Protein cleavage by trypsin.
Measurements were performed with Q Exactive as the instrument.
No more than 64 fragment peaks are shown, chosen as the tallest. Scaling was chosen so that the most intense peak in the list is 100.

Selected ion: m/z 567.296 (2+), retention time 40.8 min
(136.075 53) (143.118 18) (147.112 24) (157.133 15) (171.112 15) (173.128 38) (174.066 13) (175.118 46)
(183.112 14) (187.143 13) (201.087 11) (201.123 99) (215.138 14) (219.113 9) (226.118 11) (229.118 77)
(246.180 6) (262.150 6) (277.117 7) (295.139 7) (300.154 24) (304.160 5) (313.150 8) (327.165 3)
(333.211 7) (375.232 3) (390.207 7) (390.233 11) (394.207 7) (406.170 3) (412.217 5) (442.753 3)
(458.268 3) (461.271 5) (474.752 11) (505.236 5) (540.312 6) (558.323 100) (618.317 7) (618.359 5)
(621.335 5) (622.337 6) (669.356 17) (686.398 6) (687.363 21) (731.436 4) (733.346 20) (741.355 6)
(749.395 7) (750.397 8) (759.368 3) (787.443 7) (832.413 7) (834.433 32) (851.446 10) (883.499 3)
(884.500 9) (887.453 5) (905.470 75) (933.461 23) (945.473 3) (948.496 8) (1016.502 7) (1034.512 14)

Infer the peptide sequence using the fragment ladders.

With m/z 567.296 and charge 2+, the precursor has a neutral mass of 1132.577 Da.

Start at 19.018 (water plus a proton) and follow the y series from the C-terminus:
y1 147.112: +128.094 = K
y2 246.180: +99.068 = V
y3 333.211: +87.031 = S
y4 390.233: +57.022 = G
y5 461.271: +71.038 = A
y6 558.323: +97.052 = P
y7 687.363: +129.040 = E
y8 834.433: +147.070 = F
y9 905.470: +71.037 = A
y10 1034.512: +129.042 = E
Difference between MH+ and the last y ion: 99.07 = V

b-ion ladder, read starting at the N-terminus, from a single proton (1.007):
b2 229.118: +228.111 = a mass that would fit D + L/I, or E + V, or M + P
b3 300.154: +71.036 = A

The matching peptide is VEAFEPAGSVK; 1132.576 Da is its calculated mass.

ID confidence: firm
Peak annotations: y1 147.112, y2 246.180, y3 333.211, y4 390.233, y5 461.271, y6 558.323, y7 687.363, y8 834.433, y9 905.470, y10 1034.512, b2 229.118, b3 300.154, y6-18 540.312, y7-18 669.356, y9-18 887.453, y10-18 1016.502, a2 201.123, internal EA 201.087, internal AF 219.113, internal PAG 226.118, internal FE 277.117, internal PAGS 313.150, internal PAGSV 412.217